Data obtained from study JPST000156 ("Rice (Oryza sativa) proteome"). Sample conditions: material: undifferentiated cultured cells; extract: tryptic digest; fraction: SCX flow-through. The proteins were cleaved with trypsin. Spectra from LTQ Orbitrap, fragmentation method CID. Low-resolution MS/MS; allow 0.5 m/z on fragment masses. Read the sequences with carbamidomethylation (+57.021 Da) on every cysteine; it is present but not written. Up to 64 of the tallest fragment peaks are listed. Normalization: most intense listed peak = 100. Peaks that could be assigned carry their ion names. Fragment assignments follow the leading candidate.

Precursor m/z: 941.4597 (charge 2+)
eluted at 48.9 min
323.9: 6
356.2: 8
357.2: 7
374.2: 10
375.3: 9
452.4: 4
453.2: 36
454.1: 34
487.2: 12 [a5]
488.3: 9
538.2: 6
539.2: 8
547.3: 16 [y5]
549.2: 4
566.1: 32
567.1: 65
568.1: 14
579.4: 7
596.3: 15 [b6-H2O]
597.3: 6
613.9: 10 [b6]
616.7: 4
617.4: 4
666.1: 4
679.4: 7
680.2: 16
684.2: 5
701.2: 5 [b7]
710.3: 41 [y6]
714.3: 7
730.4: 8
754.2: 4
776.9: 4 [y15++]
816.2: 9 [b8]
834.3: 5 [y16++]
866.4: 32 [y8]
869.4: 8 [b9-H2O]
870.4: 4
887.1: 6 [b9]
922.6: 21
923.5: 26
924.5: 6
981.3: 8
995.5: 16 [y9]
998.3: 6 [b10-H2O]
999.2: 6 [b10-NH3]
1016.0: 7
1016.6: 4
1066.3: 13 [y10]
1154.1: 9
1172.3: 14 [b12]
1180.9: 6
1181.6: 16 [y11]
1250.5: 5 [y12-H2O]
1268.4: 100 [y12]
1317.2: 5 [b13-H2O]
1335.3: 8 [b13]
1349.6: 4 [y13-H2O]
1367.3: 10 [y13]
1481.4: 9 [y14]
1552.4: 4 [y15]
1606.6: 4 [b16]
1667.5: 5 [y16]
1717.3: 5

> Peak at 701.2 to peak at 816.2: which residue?
With a residue mass of 115.0, aspartate (D) matches the gap of 115.0.

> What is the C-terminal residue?
K, that is, lysine.

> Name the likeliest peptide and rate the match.
TIDANVSDAEGVYSALEK, probability 0.99

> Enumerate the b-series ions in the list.
b6, b7, b8, b9, b12, b13 and b16.